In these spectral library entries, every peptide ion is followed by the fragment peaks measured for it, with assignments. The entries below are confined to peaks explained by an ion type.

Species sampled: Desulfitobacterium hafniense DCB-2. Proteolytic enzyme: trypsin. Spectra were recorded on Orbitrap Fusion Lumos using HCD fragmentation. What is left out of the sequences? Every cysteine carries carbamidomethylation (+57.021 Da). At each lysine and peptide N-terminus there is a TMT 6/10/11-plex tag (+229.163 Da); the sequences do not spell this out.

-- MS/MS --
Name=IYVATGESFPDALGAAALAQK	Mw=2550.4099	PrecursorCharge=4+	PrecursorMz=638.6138
       mz Abundance annotation
  102.055         9    imm(E)
  120.081        74    imm(F)
  136.076        11    imm(Y)
  187.072        13 GE internal
  200.104         8 AQ internal
  213.088        47 PD internal
  230.171        49   tag ion
  271.141         8 GAAA internal
  284.125        66 PDA internal
  315.261         9        a1
  343.256        31        b1
  376.278        93        y1
  397.210        12 PDAL internal
  454.232         8 PDALG internal
  487.311        20    y2-NH3
  504.337        80        y2
  506.320        51        b2
  525.269        13 PDALGA internal
  575.374       100        y3
  577.393        13        a3
  605.389        73        b3
  676.426        72        b4
  688.458        39        y4
  759.496        26        y5
  777.474        41        b5
  816.485        10    b6-H2O
  830.532        24        y6
  834.495        28        b6
  901.570         9        y7
  958.592        23        y8
  963.538        34        b7
 1032.560        53    b8-H2O
 1050.571        28        b8
 1179.629        18    b9-H2O
 1197.640        10        b9
Confidence: secure, 99%

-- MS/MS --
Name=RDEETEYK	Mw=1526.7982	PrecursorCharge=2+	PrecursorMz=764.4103
       mz Abundance annotation
  230.170        54   tag ion
  376.277        19        y1
  386.272        20        b1
  484.273        12    b2-NH3
  501.300        17        b2
  539.341        24        y2
  602.348         9        a3
  613.316         8    b3-NH3
  630.343        12        b3
  668.384         9        y3
  731.391         8        a4
  742.358         8    b4-NH3
  755.404        16 precursor-H2O 2+
  755.896       100 precursor-NH3 2+
  759.385        14        b4
  769.432        16        y4
  842.422         5    b5-H2O
  843.409         6    b5-NH3
  880.463         4    y5-H2O
  898.475        13        y5
  961.482        10        a6
  972.449        16    b6-NH3
  989.476        27        b6
 1009.508         8    y6-H2O
 1027.518        17        y6
 1124.541        13    y7-H2O
 1125.523         4    y7-NH3
 1135.515         9    b7-NH3
 1142.545        27        y7
 1152.539        13        b7
Confidence: secure, 99%

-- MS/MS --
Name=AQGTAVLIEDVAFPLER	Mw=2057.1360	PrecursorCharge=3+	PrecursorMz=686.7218
       mz Abundance annotation
  120.081         4    imm(F)
  158.093         2    y1-NH3
  175.120        19        y1
  183.150         6 PL-CO internal
  187.109         4 DV-CO internal
  199.181         8 LI-CO internal
  211.145         6 PL internal
  215.104         3 DV internal
  215.140         4 IE-CO internal
  227.067         2 ED-H2O internal
  227.176         4 LI internal
  230.171         5   tag ion
  243.135         6 IE internal
  245.078         5 ED internal
  286.141         3 DVA internal
  287.136         4    y2-NH3
  301.209         5        b1
  304.163         3        y2
  326.136         3 EDV-H2O internal
  340.188         5 PLE internal
  344.147         3 EDV internal
  358.163         8 IED internal
  400.221         3    y3-NH3
  415.185         2 EDVA internal
  417.248         2        y3
  429.269         5        b2
  471.247         2 LIED internal
  486.290         4        b3
  497.274        17    y4-NH3
  514.301        31        y4
  559.343         4        a4
  569.328         9    b4-H2O
  587.339        21        b4
  630.381        10        a5
  640.365         4    b5-H2O
  644.344         4    y5-NH3
  658.376        92        b5
  661.370        28        y5
  729.450        10        a6
  732.407        37        y6
  757.445       100        b6
  831.476        23        y7
  842.534         3        a7
  870.529        58        b7
  946.504        22        y8
  983.613         5        b8
 1057.536         4    y9-H2O
 1075.547        24        y9
 1188.631        10       y10
 1227.684         6       b10
 1301.715         3       y11
Confidence: secure, 99%

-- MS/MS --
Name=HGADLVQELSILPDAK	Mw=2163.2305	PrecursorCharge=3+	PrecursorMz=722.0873
       mz Abundance annotation
  101.071         8    imm(Q)
  110.072         3    imm(H)
  173.129         4 LS-CO internal
  183.113         3 LS-H2O internal
  201.124         3 LS internal
  213.087         4 PD internal
  228.135         5 VQ internal
  230.114         3 QE-CO internal
  230.171        43   tag ion
  240.099         6 QE-H2O internal
  258.109        17 QE internal
  305.662        19     b4 2+
  330.201         8     y4 2+
  362.204        32     b5 2+
  367.230         7        b1
  376.277        32        y1
  411.739        18     b6 2+
  447.315        61        y2
  475.768        25     b7 2+
  495.291         5        b3
  540.290        19     b8 2+
  562.343        18        y3
  610.317        52        b4
  631.343         6 b10-H2O 2+
  631.843         6 b10-H2O 2+ 13C
  659.395       100        y4
  772.479        23        y5
  794.475         8        a6
  822.470        68        b6
  885.564         3        y6
  950.529        22        b7
  972.596         6        y7
 1079.572        12        b8
 1261.679        10   b10-H2O
Confidence: secure, 99%

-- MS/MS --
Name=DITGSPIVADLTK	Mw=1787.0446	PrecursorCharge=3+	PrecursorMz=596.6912
       mz Abundance annotation
  230.171       100   tag ion
  345.198         9        b1
  376.277        91        y1
  430.287        10        a2
  458.283        11        b2
  477.325        68        y2
  496.281        26 PIVAD internal
  590.409        16        y3
  616.352        17        b4
  675.391         9        a5
  685.374        37    b5-H2O
  703.385        52        b5
  705.437        20        y4
  776.472        15        y5
  913.521        28        b7
Confidence: secure, 99%